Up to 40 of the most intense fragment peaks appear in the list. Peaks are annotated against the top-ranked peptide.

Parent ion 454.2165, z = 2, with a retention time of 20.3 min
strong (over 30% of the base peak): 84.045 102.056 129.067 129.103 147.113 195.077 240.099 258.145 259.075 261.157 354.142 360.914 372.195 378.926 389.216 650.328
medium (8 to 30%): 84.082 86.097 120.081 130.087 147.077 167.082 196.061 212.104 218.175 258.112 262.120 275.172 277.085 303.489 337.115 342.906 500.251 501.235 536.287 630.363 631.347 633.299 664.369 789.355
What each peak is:
m/z 147.113: y1
m/z 275.172: y2
m/z 389.216: y3
m/z 536.287: y4
m/z 650.328: y5
m/z 258.112: b2
m/z 129.103: y1-H2O
m/z 130.087: y1-NH3
m/z 258.145: y2-NH3
m/z 372.195: y3-NH3
m/z 633.299: y5-NH3
m/z 240.099: b2-H2O
m/z 354.142: b3-H2O
m/z 102.056: a1
m/z 84.045: imm E-H2O
m/z 84.082: imm K-NH3
m/z 120.081: imm F
Matches:
1. EQNFNQK, probability 0.99
PTMs: none
Calculated mass: 906.4195 Da
Precursor mass error: -1.2 ppm
Intensity explained: 49%
From protein: Vinculin (Vinc, O46037)
Organism: Drosophila melanogaster

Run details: The analysed material came from Drosophila melanogaster. Conditions of this sample: material: cultured cells; medium: Schneider's Drosophila medium; time: 48 h. Digested with trypsin. Run on Q Exactive HF, fragmented with HCD.